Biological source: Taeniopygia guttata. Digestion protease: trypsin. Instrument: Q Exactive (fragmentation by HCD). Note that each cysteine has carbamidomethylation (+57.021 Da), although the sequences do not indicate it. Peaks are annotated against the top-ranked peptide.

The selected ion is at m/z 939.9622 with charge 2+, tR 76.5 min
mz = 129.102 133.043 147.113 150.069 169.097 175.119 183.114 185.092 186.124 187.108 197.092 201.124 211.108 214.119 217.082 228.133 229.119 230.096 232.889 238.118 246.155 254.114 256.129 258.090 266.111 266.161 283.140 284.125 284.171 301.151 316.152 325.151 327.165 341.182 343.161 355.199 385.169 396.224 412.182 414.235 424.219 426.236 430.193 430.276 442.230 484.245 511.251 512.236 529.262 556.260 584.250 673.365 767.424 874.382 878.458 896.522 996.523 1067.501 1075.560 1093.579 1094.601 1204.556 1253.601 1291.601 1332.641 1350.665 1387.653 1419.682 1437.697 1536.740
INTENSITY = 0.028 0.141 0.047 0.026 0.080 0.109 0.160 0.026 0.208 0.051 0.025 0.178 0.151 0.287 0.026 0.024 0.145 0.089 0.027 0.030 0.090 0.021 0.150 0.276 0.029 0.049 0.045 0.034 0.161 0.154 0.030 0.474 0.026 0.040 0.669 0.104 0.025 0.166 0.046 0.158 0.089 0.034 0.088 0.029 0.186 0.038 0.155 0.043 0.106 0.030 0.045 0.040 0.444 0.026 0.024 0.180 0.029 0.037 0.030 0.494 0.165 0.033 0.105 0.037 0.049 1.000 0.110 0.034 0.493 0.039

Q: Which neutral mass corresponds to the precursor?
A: 1877.910 Da, calculated as (m/z − 1.00728) × 2.

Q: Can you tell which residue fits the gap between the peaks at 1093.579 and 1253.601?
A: gap=160.022; residue=cysteine (C) with carbamidomethylation; residue mass=160.031

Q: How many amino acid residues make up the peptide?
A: 16 amino acid residues.

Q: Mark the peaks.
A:
| m/z | ion |
|---|---|
| 129.102 | y1-H2O |
| 133.043 | imm(C(cam)) |
| 147.113 | y1 |
| 169.097 | internal VS-H2O |
| 185.092 | internal SP |
| 186.124 | internal VN-CO |
| 187.108 | internal VS |
| 201.124 | a2 |
| 211.108 | b2-H2O |
| 214.119 | internal VN |
| 229.119 | b2 |
| 230.096 | internal PC-CO |
| 258.090 | internal PC |
| 266.161 | y2-H2O |
| 283.140 | internal NVS-H2O |
| 284.171 | y2 |
| 301.151 | internal NVS |
| 325.151 | b3-H2O |
| 327.165 | internal PTQ |
| 343.161 | b3 |
| 414.235 | a4 |
| 424.219 | b4-H2O |
| 442.230 | b4 |
| 511.251 | b5-H2O |
| 512.236 | b5-NH3 |
| 529.262 | b5 |
| 584.250 | internal PCPTQ |
| 767.424 | y6 |
| 878.458 | y7-NH3 |
| 996.523 | y8 |
| 1075.560 | y9-H2O |
| 1093.579 | y9 |
| 1253.601 | y10 |
| 1332.641 | y11-H2O |
| 1350.665 | y11 |
| 1419.682 | y12-H2O |
| 1437.697 | y12 |

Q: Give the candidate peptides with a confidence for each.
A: EVNVSPCPTQPCLLHK (0.99)

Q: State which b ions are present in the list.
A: b2, b3, b4 and b5.

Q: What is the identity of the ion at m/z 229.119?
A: Peak m/z 229.119 -> b2: the first 2 residues (EV), charge 1+.